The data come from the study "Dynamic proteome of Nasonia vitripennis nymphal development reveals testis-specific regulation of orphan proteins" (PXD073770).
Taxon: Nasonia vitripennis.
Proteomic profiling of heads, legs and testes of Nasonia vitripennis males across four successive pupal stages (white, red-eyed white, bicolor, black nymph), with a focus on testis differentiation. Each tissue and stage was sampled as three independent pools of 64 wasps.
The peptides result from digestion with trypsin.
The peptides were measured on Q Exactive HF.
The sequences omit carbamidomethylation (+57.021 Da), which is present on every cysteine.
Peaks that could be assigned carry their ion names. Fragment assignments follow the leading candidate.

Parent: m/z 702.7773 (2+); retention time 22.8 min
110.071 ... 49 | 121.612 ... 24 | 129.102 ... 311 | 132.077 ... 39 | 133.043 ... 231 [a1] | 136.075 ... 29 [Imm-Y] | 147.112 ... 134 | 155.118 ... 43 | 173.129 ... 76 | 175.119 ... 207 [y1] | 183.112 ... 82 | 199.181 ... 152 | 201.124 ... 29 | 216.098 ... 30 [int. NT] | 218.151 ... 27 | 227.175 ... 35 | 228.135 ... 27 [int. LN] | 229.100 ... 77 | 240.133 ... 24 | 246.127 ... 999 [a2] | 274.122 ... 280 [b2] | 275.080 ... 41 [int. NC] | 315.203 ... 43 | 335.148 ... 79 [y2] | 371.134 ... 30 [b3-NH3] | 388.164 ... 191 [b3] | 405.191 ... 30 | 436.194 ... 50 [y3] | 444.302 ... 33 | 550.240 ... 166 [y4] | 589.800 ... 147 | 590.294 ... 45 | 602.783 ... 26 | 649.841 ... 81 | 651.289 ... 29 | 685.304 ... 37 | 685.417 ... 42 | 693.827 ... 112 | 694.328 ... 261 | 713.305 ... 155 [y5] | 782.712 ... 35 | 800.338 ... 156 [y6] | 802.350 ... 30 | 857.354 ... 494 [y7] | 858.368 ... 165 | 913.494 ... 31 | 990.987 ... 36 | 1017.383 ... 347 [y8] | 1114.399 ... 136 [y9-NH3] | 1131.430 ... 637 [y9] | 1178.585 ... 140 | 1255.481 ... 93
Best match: CLNCGSYNTCR
Posterior probability: 99%
Mods: only the fixed ones; Mass error: +1.4 ppm; Matched intensity: 63%; Backbone bonds with an ion: 9 of 10; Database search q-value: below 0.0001; Residues whose order the peaks leave open: C1-L2